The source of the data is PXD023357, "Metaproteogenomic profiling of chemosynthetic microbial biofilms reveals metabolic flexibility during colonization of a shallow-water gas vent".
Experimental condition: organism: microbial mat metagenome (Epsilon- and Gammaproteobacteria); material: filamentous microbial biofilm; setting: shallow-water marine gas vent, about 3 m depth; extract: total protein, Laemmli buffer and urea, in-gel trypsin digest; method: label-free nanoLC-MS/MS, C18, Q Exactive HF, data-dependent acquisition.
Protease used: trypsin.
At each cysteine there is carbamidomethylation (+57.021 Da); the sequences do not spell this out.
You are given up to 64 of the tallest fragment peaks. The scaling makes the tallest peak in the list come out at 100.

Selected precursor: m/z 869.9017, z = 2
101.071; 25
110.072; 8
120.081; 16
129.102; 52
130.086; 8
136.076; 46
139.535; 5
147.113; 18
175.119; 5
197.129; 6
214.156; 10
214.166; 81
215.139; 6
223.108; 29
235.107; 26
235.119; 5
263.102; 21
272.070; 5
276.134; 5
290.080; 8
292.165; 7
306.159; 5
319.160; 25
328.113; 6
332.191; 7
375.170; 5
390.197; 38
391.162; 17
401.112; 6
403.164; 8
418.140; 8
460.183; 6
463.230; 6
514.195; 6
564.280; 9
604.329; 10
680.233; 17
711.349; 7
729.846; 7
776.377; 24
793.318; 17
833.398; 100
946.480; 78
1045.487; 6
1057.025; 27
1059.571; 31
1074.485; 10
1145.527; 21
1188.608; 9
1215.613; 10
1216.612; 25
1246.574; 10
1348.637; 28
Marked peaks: {"y1": 147.113, "y3": 319.160, "y4": 390.197, "y6": 604.329, "y8": 776.377, "y9": 833.398, "y10": 946.480, "y11": 1059.571, "y12": 1188.608, "y13": 1348.637, "b2": 263.102, "b3": 391.162, "b5": 680.233, "b6": 793.318, "y1-H2O": 129.102, "y1-NH3": 130.086, "y14-H2O^2": 729.846, "a2": 235.107, "int. TI-H2O": 197.129, "int. TI": 215.139, "int. CE-H2O": 272.070, "int. FQ": 276.134, "int. CE": 290.080, "int. CEI": 403.164, "int. QCE": 418.140, "imm. Q": 101.071, "imm. F": 120.081}
Likeliest peptide: DFQCEIIGGDTIAGDK
Match confidence: 99%
Other candidates: n/a
Elemental formula: C73H115N19O28S | Monoisotopic mass: 1737.7880 Da | Precursor error: +0.5 ppm | Bond coverage: 11 of 15 | Order not shown by the fragments: D1-F2, G9-D10, T11-I12, G14-D15